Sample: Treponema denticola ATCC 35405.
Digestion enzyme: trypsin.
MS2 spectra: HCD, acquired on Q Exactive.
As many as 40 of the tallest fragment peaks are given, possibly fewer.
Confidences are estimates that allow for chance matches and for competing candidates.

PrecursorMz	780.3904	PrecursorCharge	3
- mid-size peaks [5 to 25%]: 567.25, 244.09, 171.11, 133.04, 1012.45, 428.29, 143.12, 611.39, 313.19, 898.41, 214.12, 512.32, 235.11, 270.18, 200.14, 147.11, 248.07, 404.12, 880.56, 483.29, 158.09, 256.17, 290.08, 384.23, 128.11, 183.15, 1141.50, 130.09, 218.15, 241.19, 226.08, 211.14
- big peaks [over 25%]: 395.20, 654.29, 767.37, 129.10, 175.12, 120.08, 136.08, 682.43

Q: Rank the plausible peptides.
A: AKVNVVAVVASC(+57.02)ENMISGDGYR (0.99)

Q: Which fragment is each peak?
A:
C(cam) immonium	133.04
Y immonium	136.08
int. VA-CO	143.12
y1-NH3	158.09
int. VA	171.11
y1	175.12
b2	200.14
int. VN	214.12
int. EN-H2O	226.08
int. EN	244.09
int. SC(+57.02)	248.07
int. VVA	270.18
int. C(+57.02)E	290.08
int. VNV	313.19
int. NVVA	384.23
y3	395.20
int. C(+57.02)EN	404.12
b5	512.32
y5	567.25
b6	611.39
y6	654.29
b7	682.43
y7	767.37
b9	880.56
y8	898.41
y9	1012.45
y10	1141.50

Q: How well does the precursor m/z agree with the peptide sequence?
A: That is an error of +3.6 ppm, since the calculated m/z is 780.3876.